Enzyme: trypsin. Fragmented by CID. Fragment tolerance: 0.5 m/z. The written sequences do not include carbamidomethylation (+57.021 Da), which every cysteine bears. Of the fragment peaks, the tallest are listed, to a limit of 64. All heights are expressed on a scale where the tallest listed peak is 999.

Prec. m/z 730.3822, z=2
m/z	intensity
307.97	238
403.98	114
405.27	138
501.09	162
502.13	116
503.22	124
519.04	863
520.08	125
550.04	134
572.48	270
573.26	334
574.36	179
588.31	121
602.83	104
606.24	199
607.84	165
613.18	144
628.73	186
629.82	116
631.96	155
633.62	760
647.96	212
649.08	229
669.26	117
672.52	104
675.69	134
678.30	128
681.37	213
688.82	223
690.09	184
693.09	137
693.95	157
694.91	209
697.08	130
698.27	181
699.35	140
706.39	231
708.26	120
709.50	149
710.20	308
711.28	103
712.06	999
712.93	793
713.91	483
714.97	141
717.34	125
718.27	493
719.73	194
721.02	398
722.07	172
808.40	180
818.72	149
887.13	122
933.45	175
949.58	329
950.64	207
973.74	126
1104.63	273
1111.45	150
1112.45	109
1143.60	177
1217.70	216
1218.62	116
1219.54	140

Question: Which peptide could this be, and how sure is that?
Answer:
* NQIEQIQSGIAMK, 90%
* NQIEQLQSGIAMK, 5%
The sequence fits with Ile and with Leu.

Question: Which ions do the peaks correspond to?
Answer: 519.04 y5, 520.08 y5 iso1, 588.31 y6-H2O, 606.24 y6, 613.18 b5, 708.26 b6-H2O, 717.34 y7-NH3, 721.02 parent-H2O++, 1104.63 y10, 1111.45 b10, 1112.45 b10 iso1, 1217.70 y11, 1218.62 y11 iso1

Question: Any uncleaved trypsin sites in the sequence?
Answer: There are none.

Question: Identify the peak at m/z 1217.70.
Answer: The peak at m/z 1217.70 is assigned to y11, which represents the last 11 residues (IEQIQSGIAMK), charge 1+.